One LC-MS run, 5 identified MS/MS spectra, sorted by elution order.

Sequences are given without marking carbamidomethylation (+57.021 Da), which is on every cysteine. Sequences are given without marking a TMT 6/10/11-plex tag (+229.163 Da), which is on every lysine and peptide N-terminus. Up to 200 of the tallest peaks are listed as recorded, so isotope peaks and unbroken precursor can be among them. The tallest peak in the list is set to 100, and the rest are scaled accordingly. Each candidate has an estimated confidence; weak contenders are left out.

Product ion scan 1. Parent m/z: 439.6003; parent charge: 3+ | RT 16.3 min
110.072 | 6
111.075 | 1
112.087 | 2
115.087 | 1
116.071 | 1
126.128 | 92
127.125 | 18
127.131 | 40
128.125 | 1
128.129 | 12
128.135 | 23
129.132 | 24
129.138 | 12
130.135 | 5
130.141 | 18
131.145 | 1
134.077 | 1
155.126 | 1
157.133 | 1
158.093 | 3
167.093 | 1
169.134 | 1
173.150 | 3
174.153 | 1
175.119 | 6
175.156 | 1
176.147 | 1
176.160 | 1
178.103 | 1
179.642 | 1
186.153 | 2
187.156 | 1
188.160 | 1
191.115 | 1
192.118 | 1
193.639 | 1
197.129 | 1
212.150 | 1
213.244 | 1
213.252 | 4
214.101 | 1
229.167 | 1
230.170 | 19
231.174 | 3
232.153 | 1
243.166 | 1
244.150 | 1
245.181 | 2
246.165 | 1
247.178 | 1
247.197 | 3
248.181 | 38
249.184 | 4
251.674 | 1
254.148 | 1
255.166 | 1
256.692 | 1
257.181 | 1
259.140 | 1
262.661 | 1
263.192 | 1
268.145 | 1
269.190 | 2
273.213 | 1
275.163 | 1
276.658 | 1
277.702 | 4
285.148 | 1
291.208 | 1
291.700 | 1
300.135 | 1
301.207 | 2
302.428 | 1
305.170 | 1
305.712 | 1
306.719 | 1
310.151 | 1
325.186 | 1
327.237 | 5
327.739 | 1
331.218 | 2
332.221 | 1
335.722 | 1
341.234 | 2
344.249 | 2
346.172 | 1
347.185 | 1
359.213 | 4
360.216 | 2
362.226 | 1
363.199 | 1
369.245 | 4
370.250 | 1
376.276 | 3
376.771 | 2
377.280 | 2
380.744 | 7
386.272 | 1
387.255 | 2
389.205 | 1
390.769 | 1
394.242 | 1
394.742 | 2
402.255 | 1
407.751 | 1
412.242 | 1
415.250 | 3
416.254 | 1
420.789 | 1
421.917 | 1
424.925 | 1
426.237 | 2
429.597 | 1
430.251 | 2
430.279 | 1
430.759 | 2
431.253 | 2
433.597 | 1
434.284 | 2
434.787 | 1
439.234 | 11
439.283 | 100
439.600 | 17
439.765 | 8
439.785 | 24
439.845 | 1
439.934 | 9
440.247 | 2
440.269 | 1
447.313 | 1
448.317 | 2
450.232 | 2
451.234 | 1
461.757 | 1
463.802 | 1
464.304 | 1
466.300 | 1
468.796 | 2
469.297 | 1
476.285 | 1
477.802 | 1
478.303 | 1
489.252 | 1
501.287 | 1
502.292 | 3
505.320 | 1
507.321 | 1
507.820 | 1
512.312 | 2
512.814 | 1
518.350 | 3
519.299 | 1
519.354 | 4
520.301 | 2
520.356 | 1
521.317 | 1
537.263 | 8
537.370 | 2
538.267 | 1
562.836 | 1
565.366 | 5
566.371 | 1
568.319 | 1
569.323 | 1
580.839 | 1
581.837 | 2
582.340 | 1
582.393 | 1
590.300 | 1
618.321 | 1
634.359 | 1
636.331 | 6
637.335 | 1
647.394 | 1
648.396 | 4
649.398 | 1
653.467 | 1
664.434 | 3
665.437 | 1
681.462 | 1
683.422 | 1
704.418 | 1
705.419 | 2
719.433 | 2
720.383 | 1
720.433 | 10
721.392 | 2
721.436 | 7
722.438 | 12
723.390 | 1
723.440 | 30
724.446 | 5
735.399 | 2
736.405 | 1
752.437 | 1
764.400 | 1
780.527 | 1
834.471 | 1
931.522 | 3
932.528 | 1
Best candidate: RPVVVSSSTR
Confidence in the match: very strong
Annotated peaks: 112.09 is imm R-NH3, 126.13 is reporter, 127.13 is reporter, 127.13 is reporter, 128.13 is reporter, 128.13 is reporter, 128.14 is reporter, 129.13 is reporter, 129.14 is reporter, 130.14 is reporter, 130.14 is reporter, 131.15 is reporter, 158.09 is y1-NH3, 175.12 is y1, 193.64 is b1^2+, 230.17 is cleaved tag, 231.17 is cleaved tag M+1, 259.14 is y2-NH3, 291.70 is b3^2+, 341.23 is b4^2+, 346.17 is y3-NH3, 363.20 is y3, 386.27 is b1, 390.77 is b5^2+, 433.60 is precursor-H2O^3+, 434.28 is b6^2+, 434.79 is b6^2+ M+1, 439.60 is precursor^3+, 450.23 is y4, 451.23 is y4 M+1, 466.30 is b2-NH3, 468.80 is b7-H2O^2+, 469.30 is b7-H2O^2+ M+1, 477.80 is b7^2+, 478.30 is b7^2+ M+1, 512.31 is b8-H2O^2+, 512.81 is b8-H2O^2+ M+1, 521.32 is b8^2+, 537.26 is y5, 538.27 is y5 M+1, 562.84 is b9-H2O^2+, 565.37 is b3-NH3, 566.37 is b3-NH3 M+1, 582.39 is b3, 618.32 is y6-H2O, 636.33 is y6, 637.34 is y6 M+1, 653.47 is a4, 664.43 is b4-NH3, 665.44 is b4-NH3 M+1, 681.46 is b4, 735.40 is y7, 736.41 is y7 M+1, 780.53 is b5, 834.47 is y8, 931.52 is y9, 932.53 is y9 M+1

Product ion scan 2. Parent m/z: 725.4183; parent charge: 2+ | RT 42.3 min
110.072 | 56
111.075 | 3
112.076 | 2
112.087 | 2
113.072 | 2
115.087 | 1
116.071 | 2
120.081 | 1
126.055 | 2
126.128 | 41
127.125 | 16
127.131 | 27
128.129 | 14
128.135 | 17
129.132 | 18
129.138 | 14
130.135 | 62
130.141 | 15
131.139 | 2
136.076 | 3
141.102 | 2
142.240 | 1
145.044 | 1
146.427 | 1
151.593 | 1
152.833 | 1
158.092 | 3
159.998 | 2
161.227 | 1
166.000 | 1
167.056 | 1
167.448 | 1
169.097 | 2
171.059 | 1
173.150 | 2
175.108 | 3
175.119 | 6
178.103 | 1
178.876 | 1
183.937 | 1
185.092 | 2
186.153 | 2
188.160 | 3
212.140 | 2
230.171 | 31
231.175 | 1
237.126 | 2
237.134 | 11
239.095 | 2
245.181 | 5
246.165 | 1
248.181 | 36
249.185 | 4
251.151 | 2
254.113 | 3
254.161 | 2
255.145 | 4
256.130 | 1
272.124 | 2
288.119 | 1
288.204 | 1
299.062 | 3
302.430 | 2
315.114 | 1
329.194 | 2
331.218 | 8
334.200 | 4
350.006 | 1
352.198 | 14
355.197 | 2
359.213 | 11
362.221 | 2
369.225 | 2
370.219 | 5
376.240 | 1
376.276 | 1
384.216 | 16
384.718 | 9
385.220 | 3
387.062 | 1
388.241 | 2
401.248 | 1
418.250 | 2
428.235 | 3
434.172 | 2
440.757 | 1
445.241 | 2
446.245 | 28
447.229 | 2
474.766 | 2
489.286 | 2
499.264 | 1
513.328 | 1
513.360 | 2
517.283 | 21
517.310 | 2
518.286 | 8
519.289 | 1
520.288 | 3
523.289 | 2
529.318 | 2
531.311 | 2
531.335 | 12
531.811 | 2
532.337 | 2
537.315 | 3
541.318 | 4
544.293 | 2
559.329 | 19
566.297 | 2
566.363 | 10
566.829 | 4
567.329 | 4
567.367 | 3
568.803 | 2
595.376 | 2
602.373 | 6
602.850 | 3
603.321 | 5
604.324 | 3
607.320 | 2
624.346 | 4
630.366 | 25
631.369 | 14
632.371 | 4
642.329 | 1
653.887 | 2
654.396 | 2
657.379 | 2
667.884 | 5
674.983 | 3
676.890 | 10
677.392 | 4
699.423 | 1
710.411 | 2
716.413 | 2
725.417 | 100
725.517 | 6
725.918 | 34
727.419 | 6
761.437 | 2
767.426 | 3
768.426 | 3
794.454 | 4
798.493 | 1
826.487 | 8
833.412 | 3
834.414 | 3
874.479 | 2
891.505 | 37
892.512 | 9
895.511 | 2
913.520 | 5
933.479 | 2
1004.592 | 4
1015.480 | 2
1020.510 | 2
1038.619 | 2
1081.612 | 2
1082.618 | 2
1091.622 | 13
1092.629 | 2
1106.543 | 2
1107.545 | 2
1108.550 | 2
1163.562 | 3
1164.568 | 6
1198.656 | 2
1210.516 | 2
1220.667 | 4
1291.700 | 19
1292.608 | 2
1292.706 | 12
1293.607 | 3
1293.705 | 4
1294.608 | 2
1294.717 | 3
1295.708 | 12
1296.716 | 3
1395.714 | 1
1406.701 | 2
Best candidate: ESIPAVSPAPRP
Confidence in the match: very strong
Annotated peaks: 112.09 is imm R-NH3, 116.07 is y1, 126.13 is reporter, 127.13 is reporter, 127.13 is reporter, 128.13 is reporter, 128.14 is reporter, 129.13 is reporter, 129.14 is reporter, 130.14 is reporter, 130.14 is reporter, 131.14 is reporter, 230.17 is cleaved tag, 231.18 is cleaved tag M+1, 254.16 is y2-H2O, 255.15 is y2-NH3, 256.13 is int. SPA, 331.22 is a1, 352.20 is y3-NH3, 355.20 is int. PAVS, 359.21 is b1, 369.23 is y3, 418.25 is a2, 428.24 is b2-H2O, 446.25 is b2, 520.29 is y5-NH3, 523.29 is int. PAVSPA, 531.34 is a3, 532.34 is a3 M+1, 537.32 is y5, 541.32 is b3-H2O, 559.33 is b3, 607.32 is y6-NH3, 624.35 is y6, 667.88 is b11^2+, 699.42 is a5, 716.41 is precursor-H2O^2+, 725.42 is precursor^2+, 725.92 is precursor^2+ M+1, 727.42 is b5, 794.45 is y8, 798.49 is a6, 826.49 is b6, 874.48 is y9-NH3, 891.51 is y9, 892.51 is y9 M+1, 895.51 is b7-H2O, 913.52 is b7, 1004.59 is y10, 1081.61 is b9, 1082.62 is b9 M+1, 1091.62 is y11, 1092.63 is y11 M+1
Further peaks fit a co-eluting peptide: TGEIHLEGSSVTEGIGNSR, 3+, precursor 724.71. Ions: 175.12 is y1, 388.24 is b2, 517.28 is b3, 603.32 is y6, 630.37 is b4, 767.43 is b5, 833.41 is y8, 1106.54 is y11, 1163.56 is y12, 1292.61 is y13

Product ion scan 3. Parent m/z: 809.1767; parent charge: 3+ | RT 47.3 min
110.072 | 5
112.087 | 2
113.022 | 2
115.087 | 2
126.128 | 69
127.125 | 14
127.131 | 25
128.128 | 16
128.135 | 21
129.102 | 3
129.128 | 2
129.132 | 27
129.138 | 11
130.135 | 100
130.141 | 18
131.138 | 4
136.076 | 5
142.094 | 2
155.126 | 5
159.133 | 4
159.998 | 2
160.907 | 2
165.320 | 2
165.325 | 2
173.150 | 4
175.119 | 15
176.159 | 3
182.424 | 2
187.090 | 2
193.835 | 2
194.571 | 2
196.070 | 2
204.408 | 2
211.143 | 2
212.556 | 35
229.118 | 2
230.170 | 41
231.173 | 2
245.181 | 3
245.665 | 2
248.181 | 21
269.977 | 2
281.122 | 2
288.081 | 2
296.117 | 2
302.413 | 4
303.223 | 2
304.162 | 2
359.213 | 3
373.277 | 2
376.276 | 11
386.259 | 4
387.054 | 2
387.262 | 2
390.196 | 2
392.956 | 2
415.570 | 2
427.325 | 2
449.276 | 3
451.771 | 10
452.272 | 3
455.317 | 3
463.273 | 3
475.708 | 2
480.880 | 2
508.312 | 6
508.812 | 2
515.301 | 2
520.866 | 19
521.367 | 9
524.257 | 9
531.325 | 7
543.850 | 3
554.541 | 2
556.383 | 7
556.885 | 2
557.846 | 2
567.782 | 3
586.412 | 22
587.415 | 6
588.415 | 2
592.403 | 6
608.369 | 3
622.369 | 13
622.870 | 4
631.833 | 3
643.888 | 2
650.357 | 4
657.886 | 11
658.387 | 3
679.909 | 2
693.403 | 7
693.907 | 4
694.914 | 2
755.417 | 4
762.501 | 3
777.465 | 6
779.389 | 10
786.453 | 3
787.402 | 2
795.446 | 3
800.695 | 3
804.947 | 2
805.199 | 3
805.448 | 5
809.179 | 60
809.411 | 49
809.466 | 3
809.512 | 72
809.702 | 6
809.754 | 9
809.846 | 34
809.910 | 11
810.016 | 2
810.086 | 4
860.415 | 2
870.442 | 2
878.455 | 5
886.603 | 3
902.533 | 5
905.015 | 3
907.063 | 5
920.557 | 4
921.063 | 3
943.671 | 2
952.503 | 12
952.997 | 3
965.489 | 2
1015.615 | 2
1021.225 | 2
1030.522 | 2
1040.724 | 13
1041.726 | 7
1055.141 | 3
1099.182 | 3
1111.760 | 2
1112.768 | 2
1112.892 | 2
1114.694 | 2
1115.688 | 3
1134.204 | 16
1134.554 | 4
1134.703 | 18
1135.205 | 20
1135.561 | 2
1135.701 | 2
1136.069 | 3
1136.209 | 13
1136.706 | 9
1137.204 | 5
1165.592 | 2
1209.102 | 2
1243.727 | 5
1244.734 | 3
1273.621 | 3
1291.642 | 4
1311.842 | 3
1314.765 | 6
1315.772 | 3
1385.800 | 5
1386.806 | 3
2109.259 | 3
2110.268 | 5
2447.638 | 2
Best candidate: EAKDLVEAAPKPIK
Confidence in the match: very strong
Annotated peaks: 126.13 is reporter, 127.13 is reporter, 127.13 is reporter, 128.13 is reporter, 128.14 is reporter, 129.13 is reporter, 129.13 is reporter, 129.14 is reporter, 130.14 is reporter, 130.14 is reporter, 131.14 is reporter, 230.17 is cleaved tag, 231.17 is cleaved tag M+1, 245.18 is y2^2+, 359.21 is b1, 376.28 is y1, 451.77 is b4^2+, 452.27 is b4^2+ M+1, 508.31 is b5^2+, 508.81 is b5^2+ M+1, 520.87 is y5^2+, 521.37 is y5^2+ M+1, 556.38 is y6^2+, 556.89 is y6^2+ M+1, 557.85 is b6^2+, 586.41 is y3, 587.42 is y3 M+1, 588.42 is y3 M+2, 622.37 is b7^2+, 622.87 is b7^2+ M+1, 657.89 is b8^2+, 658.39 is b8^2+ M+1, 693.40 is b9^2+, 693.91 is b9^2+ M+1, 762.50 is y10^2+, 809.18 is precursor^3+, 809.51 is precursor^3+ M+1, 809.85 is precursor^3+ M+2, 902.53 is b4, 920.56 is b11^2+, 921.06 is b11^2+ M+1, 943.67 is y4, 1015.62 is b5, 1040.72 is y5, 1041.73 is y5 M+1, 1111.76 is y6, 1112.77 is y6 M+1, 1114.69 is b6, 1115.69 is b6 M+1, 1243.73 is b7, 1244.73 is b7 M+1, 1311.84 is y8, 1314.77 is b8, 1315.77 is b8 M+1, 1385.80 is b9, 1386.81 is b9 M+1

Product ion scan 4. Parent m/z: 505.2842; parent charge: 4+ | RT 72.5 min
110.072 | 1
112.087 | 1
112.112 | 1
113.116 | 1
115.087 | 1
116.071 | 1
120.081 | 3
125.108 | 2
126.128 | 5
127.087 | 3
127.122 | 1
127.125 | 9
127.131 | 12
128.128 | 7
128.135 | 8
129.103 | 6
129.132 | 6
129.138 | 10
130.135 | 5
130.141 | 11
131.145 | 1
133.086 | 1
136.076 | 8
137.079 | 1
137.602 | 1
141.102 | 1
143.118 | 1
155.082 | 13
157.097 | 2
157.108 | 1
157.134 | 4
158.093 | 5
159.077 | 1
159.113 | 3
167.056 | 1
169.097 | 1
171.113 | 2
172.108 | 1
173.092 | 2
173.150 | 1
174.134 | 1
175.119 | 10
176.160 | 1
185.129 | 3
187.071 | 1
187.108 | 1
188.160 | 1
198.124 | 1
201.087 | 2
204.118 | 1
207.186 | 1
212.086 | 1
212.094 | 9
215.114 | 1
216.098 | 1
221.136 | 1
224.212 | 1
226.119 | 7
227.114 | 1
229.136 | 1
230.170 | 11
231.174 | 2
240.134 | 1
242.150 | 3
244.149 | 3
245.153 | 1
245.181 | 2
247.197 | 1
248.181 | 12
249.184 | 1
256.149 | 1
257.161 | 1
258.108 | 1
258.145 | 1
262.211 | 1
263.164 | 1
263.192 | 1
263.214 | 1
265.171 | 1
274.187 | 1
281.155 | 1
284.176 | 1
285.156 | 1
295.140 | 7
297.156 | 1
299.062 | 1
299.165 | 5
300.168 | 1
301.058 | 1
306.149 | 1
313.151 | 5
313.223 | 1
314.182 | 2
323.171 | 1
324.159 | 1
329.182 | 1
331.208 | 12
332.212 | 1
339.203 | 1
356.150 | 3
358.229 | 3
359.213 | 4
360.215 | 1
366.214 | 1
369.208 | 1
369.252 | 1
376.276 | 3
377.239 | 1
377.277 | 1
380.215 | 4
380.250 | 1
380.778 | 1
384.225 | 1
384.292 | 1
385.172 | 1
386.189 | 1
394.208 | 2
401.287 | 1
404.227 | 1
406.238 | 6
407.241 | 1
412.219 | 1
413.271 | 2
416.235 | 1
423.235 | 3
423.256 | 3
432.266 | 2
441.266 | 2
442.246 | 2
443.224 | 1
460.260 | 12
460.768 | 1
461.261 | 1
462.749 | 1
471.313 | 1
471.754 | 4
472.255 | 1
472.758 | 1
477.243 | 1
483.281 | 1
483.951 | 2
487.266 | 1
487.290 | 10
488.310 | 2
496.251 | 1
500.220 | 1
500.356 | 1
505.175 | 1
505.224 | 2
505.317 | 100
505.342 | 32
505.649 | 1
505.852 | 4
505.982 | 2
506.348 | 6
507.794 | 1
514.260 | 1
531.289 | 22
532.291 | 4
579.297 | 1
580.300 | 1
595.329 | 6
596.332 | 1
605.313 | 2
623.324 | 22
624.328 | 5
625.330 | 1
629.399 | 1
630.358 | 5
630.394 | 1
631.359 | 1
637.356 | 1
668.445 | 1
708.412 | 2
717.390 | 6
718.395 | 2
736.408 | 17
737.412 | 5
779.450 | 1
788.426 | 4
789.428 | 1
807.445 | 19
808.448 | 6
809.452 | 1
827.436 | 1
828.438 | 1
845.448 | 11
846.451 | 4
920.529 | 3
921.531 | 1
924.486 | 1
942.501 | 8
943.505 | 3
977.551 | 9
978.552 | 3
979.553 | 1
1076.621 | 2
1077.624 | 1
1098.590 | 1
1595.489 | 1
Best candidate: ETYLALGVPGASVAEGVR
Confidence in the match: very strong
Annotated peaks: 112.09 is imm R-NH3, 126.13 is reporter, 127.09 is int. PG-CO, 127.12 is reporter, 127.13 is reporter, 127.13 is reporter, 128.13 is reporter, 128.14 is reporter, 129.10 is int. GV-CO, 129.13 is reporter, 129.14 is reporter, 130.14 is reporter, 130.14 is reporter, 131.15 is reporter, 136.08 is imm Y, 137.08 is imm Y M+1, 143.12 is int. LG-CO, 155.08 is int. PG, 157.10 is int. GV, 157.11 is y1-H2O, 157.13 is int. LA-CO, 158.09 is y1-NH3, 159.08 is int. AS, 159.11 is int. SV-CO, 169.10 is int. SV-H2O, 171.11 is int. LG, 173.09 is int. AE-CO, 175.12 is y1, 185.13 is int. LA, 187.07 is int. EG, 187.11 is int. SV, 201.09 is int. AE, 216.10 is int. GAS, 226.12 is int. PGA, 230.17 is cleaved tag, 231.17 is cleaved tag M+1, 240.13 is int. ASV-H2O, 242.15 is int. ALG, 257.16 is y2-NH3, 258.11 is int. AEG, 258.15 is int. ASV, 274.19 is y2, 313.15 is int. PGAS, 314.18 is y3-NH3, 329.18 is int. ASVA, 331.21 is y3, 332.21 is y3 M+1, 359.21 is b1, 360.22 is b1 M+1, 412.22 is int. PGASV, 432.27 is a2, 442.25 is b2-H2O, 443.22 is y4-NH3, 460.26 is b2, 461.26 is b2 M+1, 462.75 is y10-H2O^2+, 471.75 is y10^2+, 472.26 is y10^2+ M+1, 472.76 is y10^2+ M+2, 514.26 is y5-NH3, 531.29 is y5, 532.29 is y5 M+1, 595.33 is a3, 596.33 is a3 M+1, 605.31 is b3-H2O, 623.32 is b3, 624.33 is b3 M+1, 625.33 is b3 M+2, 630.36 is y6, 631.36 is y6 M+1, 708.41 is a4, 717.39 is y7, 718.40 is y7 M+1, 736.41 is b4, 737.41 is b4 M+1, 779.45 is a5, 788.43 is y8, 789.43 is y8 M+1, 807.45 is b5, 808.45 is b5 M+1, 809.45 is b5 M+2, 827.44 is y9-H2O, 828.44 is y9-H2O M+1, 845.45 is y9, 846.45 is y9 M+1, 920.53 is b6, 921.53 is b6 M+1, 924.49 is y10-H2O, 942.50 is y10, 943.51 is y10 M+1, 977.55 is b7, 978.55 is b7 M+1, 979.55 is b7 M+2, 1076.62 is b8, 1077.62 is b8 M+1, 1098.59 is y12

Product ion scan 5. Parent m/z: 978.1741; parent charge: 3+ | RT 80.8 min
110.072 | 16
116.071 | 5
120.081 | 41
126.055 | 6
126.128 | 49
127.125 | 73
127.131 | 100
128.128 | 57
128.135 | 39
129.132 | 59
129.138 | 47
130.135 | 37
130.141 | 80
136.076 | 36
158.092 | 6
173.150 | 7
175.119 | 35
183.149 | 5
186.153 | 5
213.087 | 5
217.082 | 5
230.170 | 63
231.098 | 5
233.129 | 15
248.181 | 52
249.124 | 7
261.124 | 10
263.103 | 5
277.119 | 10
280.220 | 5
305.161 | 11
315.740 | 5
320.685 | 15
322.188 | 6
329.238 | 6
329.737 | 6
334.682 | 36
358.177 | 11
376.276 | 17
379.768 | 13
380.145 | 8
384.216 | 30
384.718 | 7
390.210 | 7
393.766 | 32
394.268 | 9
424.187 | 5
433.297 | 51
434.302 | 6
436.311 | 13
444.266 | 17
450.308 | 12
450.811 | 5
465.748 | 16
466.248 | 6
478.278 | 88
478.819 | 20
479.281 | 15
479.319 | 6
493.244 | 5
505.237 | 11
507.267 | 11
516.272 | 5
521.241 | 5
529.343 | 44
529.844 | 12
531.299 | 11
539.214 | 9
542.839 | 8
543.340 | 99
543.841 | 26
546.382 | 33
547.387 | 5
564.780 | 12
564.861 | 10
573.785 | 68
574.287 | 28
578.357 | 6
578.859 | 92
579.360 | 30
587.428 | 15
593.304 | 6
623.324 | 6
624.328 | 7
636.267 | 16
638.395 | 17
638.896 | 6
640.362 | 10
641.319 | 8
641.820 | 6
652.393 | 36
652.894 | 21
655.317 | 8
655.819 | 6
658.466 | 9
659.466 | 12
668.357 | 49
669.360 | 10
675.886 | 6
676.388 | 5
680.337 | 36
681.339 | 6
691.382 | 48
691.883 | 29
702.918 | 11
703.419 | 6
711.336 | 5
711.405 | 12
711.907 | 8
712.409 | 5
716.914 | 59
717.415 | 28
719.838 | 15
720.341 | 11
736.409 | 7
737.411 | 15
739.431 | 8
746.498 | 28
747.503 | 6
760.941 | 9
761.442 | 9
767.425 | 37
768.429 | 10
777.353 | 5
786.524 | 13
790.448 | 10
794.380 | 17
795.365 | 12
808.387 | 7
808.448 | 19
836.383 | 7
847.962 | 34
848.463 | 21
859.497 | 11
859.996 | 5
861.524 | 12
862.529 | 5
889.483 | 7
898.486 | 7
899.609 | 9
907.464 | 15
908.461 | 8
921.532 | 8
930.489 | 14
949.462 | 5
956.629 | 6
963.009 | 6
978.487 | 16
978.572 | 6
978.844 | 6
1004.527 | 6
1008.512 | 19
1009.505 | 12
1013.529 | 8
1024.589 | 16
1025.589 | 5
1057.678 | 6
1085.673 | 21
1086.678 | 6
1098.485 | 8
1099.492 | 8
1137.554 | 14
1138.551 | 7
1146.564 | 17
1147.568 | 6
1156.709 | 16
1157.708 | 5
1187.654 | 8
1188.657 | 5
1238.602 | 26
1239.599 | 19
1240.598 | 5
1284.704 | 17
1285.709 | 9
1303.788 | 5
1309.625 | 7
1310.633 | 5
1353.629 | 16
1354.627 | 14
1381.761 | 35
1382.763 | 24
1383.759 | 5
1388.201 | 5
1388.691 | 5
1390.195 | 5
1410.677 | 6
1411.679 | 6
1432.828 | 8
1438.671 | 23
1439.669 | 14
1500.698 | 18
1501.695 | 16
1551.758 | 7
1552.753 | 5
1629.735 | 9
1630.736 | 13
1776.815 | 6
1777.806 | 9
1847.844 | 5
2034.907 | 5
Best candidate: KAQLGEAFEFDTETLNSDGVFR
Confidence in the match: very strong
Annotated peaks: 120.08 is imm F, 126.13 is reporter, 127.13 is reporter, 127.13 is reporter, 128.13 is reporter, 128.14 is reporter, 129.13 is reporter, 129.14 is reporter, 130.14 is reporter, 130.14 is reporter, 158.09 is y1-NH3, 175.12 is y1, 213.09 is int. TE-H2O, 217.08 is int. DT, 230.17 is cleaved tag, 231.10 is int. TE, 249.12 is int. FE-CO, 263.10 is int. FD, 277.12 is int. FE, 305.16 is y2-NH3, 322.19 is y2, 393.77 is b3^2+, 394.27 is b3^2+ M+1, 424.19 is int. FEF, 450.31 is b4^2+, 450.81 is b4^2+ M+1, 478.28 is y4, 478.82 is b5^2+, 479.28 is y4 M+1, 479.32 is b5^2+ M+1, 539.21 is int. FEFD, 543.34 is b6^2+, 543.84 is b6^2+ M+1, 578.86 is b7^2+, 579.36 is b7^2+ M+1, 587.43 is b1, 593.30 is y5, 652.39 is b8^2+, 652.89 is b8^2+ M+1, 658.47 is b2, 680.34 is y6, 681.34 is y6 M+1, 716.91 is b9^2+, 717.42 is b9^2+ M+1, 777.35 is y7-NH3, 786.52 is b3, 790.45 is b10^2+, 794.38 is y7, 847.96 is b11^2+, 848.46 is b11^2+ M+1, 889.48 is b12-H2O^2+, 898.49 is b12^2+, 899.61 is b4, 907.46 is y8, 908.46 is y8 M+1, 956.63 is b5, 963.01 is b13^2+, 1004.53 is b14-H2O^2+, 1008.51 is y9, 1013.53 is b14^2+, 1057.68 is a6, 1085.67 is b6, 1086.68 is b6 M+1, 1137.55 is y10, 1138.55 is y10 M+1, 1156.71 is b7, 1157.71 is b7 M+1, 1238.60 is y11, 1239.60 is y11 M+1, 1240.60 is y11 M+2, 1303.79 is b8, 1353.63 is y12, 1354.63 is y12 M+1, 1432.83 is b9, 1500.70 is y13, 1501.70 is y13 M+1, 1629.74 is y14, 1630.74 is y14 M+1, 1776.82 is y15, 1777.81 is y15 M+1, 1847.84 is y16

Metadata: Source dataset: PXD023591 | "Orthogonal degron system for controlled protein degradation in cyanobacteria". The material is from Synechococcus elongatus PCC 7942 = FACHB-805. Conditions of this sample: strain: PCC 7942; method: TMT labelling, nanoLC-MS/MS Q Exactive HF-X, HCD DDA; mixed conditions: uninduced, 2 h induced, 4 h induced degron system (3 replicates each). The protein sample was treated with trypsin for digestion.